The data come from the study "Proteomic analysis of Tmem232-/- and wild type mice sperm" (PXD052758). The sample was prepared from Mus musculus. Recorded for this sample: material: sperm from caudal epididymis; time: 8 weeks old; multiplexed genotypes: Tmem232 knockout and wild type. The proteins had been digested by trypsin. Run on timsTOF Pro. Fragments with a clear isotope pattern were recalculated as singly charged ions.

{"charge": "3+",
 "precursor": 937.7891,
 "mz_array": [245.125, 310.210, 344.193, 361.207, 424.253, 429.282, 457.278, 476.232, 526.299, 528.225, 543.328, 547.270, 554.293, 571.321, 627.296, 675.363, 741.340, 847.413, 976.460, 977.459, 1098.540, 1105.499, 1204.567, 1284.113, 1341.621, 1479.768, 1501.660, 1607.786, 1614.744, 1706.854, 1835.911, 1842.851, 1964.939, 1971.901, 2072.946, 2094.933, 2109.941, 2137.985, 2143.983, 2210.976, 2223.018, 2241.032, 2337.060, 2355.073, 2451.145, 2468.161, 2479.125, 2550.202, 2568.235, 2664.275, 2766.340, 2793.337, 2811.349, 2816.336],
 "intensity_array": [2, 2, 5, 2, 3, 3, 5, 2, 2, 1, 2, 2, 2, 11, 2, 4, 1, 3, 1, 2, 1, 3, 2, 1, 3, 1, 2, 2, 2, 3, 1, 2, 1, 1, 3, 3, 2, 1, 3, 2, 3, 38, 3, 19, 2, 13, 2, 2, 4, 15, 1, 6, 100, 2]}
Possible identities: {"FPVLNPATEEVIC(cam)HVEEGDKADVDK": "confident, 99%"}
PTMs: carbamidomethylation on C13
Elemental formula: C122H191N31O43S
Calculated monoisotopic mass: 2810.3433 Da
Mass error: +0.8 ppm
Matched intensity: 91%
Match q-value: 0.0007
Residues the ladder does not order: G18-D19, D24-K25
Labelled peaks: 2811.349 [p] | 2241.032 [y20] | 2355.073 [y21] | 2664.275 [y24] | 2468.161 [y22] | 571.321 [b5] | 457.278 [b4] | 344.193 [b3] | 675.363 [y6] | 429.282 [a4] | 1341.621 [y12] | 2223.018 [y20-H2O] | 847.413 [y8] | 2143.983 [y19] | 2337.060 [y21-H2O] | 1105.499 [y10] | 2072.946 [y18] | 424.253 [int(PVLN)] | 1706.854 [b15] | 554.293 [b5-NH3] | 2451.145 [b22] | 310.210 [int(PVL)] | 1501.660 [y13] | 543.328 [a5] | 245.125 [b2] | 476.232 [y4] | 1607.786 [b14] | 1204.567 [y11] | 1614.744 [y14] | 1842.851 [y16] | 627.296 [int(PATEEV)] | 361.207 [y3] | 2550.202 [b23] | 977.459 [y17-H2O 2+] | 547.270 [y5] | 1971.901 [y17] | 1964.939 [b17] | 528.225 [int(PATEE)] | 1284.113 [y23 2+] | 1835.911 [b16] | 976.460 [y9] | 1098.540 [b10]